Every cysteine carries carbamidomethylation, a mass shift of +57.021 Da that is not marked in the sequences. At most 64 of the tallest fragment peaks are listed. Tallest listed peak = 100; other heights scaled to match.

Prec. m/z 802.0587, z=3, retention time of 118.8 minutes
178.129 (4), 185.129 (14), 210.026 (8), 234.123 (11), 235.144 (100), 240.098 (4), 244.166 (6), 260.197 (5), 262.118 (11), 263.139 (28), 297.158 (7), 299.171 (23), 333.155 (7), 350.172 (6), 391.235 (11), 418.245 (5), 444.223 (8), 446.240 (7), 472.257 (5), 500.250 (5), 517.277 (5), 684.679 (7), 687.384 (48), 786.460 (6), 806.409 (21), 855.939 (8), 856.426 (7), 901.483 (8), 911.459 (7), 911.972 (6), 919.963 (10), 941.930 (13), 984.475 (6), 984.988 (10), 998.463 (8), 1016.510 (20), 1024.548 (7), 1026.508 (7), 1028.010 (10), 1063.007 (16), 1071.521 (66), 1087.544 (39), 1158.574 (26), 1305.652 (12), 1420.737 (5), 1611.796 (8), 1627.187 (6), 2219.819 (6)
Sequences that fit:
* YVSSEQVSEEEINHEREVLK (prob. 90%)
Chemical formula: C102H162N28O39
Calculated mass: 2403.1554 Da
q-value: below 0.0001
Source protein: Elongation factor Ts (tsf, P64054)
Location: 192-211
Precursor neutral mass: 2403.154 Da
Peak identities:
  235.144 a_2
  260.197 y_2
  263.139 b_2
  350.172 b_3
  806.409 y_13++
  855.939 y_14++
  911.459 y_15-NH3++
  919.963 y_15++
  984.475 y_16++
  1024.548 y_8
  1028.010 y_17++
  1063.007 y_18-NH3++
  1071.521 y_18++
  1611.796 y_13

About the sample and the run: The biological source of the sample is Staphylococcus aureus. The sample: material: cytoplasmic proteins; method: label-free nanoLC-MS/MS. Digestion: trypsin.